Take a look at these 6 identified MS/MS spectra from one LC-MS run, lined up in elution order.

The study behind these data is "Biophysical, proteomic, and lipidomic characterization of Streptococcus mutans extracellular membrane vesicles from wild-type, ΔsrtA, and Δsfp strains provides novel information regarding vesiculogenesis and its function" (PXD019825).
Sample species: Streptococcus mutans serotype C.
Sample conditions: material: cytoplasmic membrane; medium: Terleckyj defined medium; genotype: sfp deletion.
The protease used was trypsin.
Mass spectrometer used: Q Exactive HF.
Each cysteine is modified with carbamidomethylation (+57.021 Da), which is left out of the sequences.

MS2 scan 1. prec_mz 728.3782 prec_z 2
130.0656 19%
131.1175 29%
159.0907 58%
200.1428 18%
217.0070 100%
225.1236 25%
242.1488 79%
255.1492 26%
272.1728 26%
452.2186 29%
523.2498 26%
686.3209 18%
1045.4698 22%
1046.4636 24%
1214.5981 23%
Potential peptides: {"IQINTSLYAMSSK": "very likely, 90%"}
Peak annotations:
b2-NH3	225.1236
b2	242.1488
y4	452.2186
y5	523.2498
y6	686.3209
y11	1214.5981

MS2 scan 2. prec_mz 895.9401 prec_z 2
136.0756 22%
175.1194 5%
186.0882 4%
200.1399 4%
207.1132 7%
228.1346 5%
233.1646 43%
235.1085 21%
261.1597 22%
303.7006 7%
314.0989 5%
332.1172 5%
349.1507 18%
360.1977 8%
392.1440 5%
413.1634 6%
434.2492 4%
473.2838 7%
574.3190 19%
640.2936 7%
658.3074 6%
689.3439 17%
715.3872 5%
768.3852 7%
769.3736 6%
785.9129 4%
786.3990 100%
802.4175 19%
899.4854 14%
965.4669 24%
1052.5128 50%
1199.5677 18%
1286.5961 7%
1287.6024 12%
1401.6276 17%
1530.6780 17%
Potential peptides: {"YANLDDTVIPDAENLK": "very likely, 90%"}
Peak annotations:
immonium Y	136.0756
int. AN	186.0882
int. NL-CO	200.1399
a2	207.1132
int. NL	228.1346
b2	235.1085
b3	349.1507
int. PDAE	413.1634
y5	574.3190
int. PDAENL	640.2936
y6	689.3439
y7-H2O	768.3852
y7-NH3	769.3736
y7	786.3990
y8	899.4854
b11-H2O	1199.5677
Likely interfering peptide: LFEDSFSYSNQLGQR [z=2] - y1 175.1194, b2 261.1597, y3 360.1977, y4 473.2838, y6 715.3872, y7 802.4175, y9 1052.5128, y13 1530.6780

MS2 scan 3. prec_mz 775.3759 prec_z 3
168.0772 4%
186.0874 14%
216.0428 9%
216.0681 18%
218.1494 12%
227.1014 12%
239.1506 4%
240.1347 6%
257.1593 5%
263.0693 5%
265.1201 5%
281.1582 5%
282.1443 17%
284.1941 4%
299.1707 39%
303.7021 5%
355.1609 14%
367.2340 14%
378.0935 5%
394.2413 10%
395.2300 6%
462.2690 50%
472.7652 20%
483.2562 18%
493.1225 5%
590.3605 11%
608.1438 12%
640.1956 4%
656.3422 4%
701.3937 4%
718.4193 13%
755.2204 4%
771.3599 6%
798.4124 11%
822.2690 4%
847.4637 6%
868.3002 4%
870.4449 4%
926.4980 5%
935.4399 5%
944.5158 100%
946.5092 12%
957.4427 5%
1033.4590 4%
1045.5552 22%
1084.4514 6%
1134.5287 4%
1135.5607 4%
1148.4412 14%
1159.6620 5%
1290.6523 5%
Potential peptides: {"QGLLFDDM(+15.99)DDLTPEQKPFAK": "very likely, 90%"}
Peak annotations:
b2-H2O	168.0772
b2	186.0874
y2	218.1494
int. PE	227.1014
int. QK	257.1593
int. DM(+15.99)	263.0693
b3-H2O	281.1582
b3-NH3	282.1443
int. GLL	284.1941
b3	299.1707
int. PEQ	355.1609
int. DDM(+15.99)	378.0935
b4-H2O	394.2413
b4-NH3	395.2300
y4	462.2690
y8++	472.7652
int. PEQK	483.2562
int. DDM(+15.99)D	493.1225
y5	590.3605
b6-H2O	656.3422
y6-NH3	701.3937
y6	718.4193
b7-H2O	771.3599
y7	847.4637
y8-H2O	926.4980
y8	944.5158
y9	1045.5552
b10-H2O	1148.4412

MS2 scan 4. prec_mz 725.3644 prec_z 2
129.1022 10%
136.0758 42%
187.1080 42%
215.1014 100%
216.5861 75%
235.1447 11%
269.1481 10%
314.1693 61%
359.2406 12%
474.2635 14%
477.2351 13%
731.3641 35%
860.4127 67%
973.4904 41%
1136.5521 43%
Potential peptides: {"DVVYIEAADDLAR": "near certain, 99%"}
Peak annotations:
immonium Y	136.0758
a2	187.1080
b2	215.1014
b3	314.1693
y3	359.2406
y4	474.2635
b4	477.2351
y7	731.3641
y8	860.4127
y9	973.4904
y10	1136.5521

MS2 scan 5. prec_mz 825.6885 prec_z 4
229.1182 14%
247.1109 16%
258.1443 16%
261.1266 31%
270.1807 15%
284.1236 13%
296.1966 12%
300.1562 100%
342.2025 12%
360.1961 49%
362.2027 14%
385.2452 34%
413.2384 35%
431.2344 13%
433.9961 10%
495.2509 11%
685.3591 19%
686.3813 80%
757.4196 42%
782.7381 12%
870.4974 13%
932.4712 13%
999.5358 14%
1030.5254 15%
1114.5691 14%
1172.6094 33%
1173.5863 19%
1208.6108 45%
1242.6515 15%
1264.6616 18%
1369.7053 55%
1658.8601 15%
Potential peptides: {"LADIIM(+15.99)VLAPDEIQKDIYKDEIAPNLSAGK": "very likely, 90%"}
Peak annotations:
int. DI	229.1182
int. M(+15.99)V	247.1109
y3-NH3	258.1443
int. IM(+15.99)	261.1266
int. APD	284.1236
b3	300.1562
int. DII	342.2025
int. IM(+15.99)V	360.1961
y4	362.2027
a4	385.2452
b4	413.2384
int. M(+15.99)VLA	431.2344
y7	686.3813
y8	757.4196
y9	870.4974
y10	999.5358
y11	1114.5691
y21++	1172.6094
y12	1242.6515
y23++	1264.6616

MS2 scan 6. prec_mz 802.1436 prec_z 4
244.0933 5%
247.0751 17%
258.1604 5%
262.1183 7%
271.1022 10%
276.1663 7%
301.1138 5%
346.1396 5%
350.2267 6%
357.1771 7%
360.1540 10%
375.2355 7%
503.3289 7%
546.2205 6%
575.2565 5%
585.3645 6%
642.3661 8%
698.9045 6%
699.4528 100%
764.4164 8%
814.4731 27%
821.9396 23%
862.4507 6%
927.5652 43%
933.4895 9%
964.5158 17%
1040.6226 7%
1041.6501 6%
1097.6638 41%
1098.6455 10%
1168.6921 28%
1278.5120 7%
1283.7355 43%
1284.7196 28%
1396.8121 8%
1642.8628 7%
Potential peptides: {"NSSAGTGFNAANGEWVDMIDAGIIDPVKVTR": "very likely, 90%"}
Peak annotations:
int. DAG	244.0933
int. DM	247.0751
y2-H2O	258.1604
int. FN	262.1183
b3-H2O	271.1022
y2	276.1663
int. NGE	301.1138
int. VDM	346.1396
y6++	350.2267
int. IDAG	357.1771
b4	360.1540
y3	375.2355
y4	503.3289
y5-NH3	585.3645
y12++	642.3661
y13++	698.9045
y6	699.4528
y7	814.4731
y15++	821.9396
y8	927.5652
y17++	964.5158
y10	1097.6638
y11	1168.6921
b14	1278.5120
y12	1283.7355
y13	1396.8121
y15	1642.8628